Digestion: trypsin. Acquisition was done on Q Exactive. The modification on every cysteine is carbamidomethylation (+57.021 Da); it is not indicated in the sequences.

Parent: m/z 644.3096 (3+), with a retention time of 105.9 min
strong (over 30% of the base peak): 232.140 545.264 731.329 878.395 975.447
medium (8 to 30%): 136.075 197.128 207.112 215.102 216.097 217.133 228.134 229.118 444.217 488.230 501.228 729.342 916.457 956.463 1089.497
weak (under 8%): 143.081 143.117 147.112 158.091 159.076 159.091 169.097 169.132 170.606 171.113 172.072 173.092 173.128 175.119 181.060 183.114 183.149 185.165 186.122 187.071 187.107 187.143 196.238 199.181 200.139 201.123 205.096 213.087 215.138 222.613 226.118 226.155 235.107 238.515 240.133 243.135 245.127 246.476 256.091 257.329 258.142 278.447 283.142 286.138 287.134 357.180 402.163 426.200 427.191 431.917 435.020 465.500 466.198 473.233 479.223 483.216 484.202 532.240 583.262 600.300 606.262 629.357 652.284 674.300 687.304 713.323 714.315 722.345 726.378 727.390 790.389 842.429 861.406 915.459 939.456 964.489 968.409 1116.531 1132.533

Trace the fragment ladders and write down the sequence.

Given a precursor m/z of 644.3096 and a charge of 3+, the neutral mass equals 1929.907 Da.

y series (read from the C-terminus; start 19.018, water plus a proton):
y1 175.119: +156.101 = R
y2 232.140: +57.021 = G
y4 444.217: +212.077 = possibly D + P (order not shown)
y5 545.264: +101.047 = T
y6 674.300: +129.036 = E
y7 731.329: +57.029 = G
y8 878.395: +147.066 = F
y9 975.447: +97.052 = P
y10 1089.497: +114.050 = N
Between the last y ion and the whole peptide (MH+): 841.42 = an unread stretch

b series, N-terminal residue first, counted from a proton (1.007):
b2 215.102: +214.095 = possibly D + V (order not shown)
b3 286.138: +71.036 = A
b5 501.228: +215.090 = possibly N + T, or Q + S (order not shown)
b6 600.300: +99.072 = V
b7 729.342: +129.042 = E
b8 842.429: +113.087 = L/I
b9 956.463: +114.034 = N

The steps fix <gap 214.095>A<gap 215.090>VELNPFGET<gap 212.077>GR, where a mass stands for residues that they leave open. I and L are not distinguished.

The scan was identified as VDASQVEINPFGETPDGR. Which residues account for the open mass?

214.095 = VD (calculated 214.095)
215.090 = SQ (calculated 215.091)
212.077 = PD (calculated 212.080)
Its calculated mass is 1929.907 Da, and the precursor gives 1929.907.

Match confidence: high, 99%
Peak assignments: 731.33 is y7, 975.45 is y9, 232.14 is y2, 878.40 is y8, 545.26 is y5, 444.22 is y4, 501.23 is b5, 215.10 is b2, 217.13 is int. PF-CO, 216.10 is int. SQ, 729.34 is b7, 229.12 is int. VE, 488.23 is y9²⁺, 1089.50 is y10, 228.13 is int. QV, 956.46 is b9, 175.12 is y1, 427.19 is y4-NH3, 674.30 is y6, 483.22 is b5-H2O, 159.08 is int. AS, 713.32 is y7-H2O, 600.30 is b6, 842.43 is b8, 245.13 is int. PF, 201.12 is int. VE-CO, 402.16 is int. DASQ, 187.11 is a2, 213.09 is int. PD, 287.13 is int. ASQ, 215.14 is int. EI-CO, 479.22 is y9-H2O²⁺, 473.23 is a5, 286.14 is b3, 200.14 is int. QV-CO, 258.14 is a3, 484.20 is b5-NH3, 532.24 is int. PFGET, 583.26 is b6-NH3, 187.07 is int. DA, 158.09 is y1-NH3, 222.61 is y4²⁺, 243.14 is int. EI, 205.10 is int. FG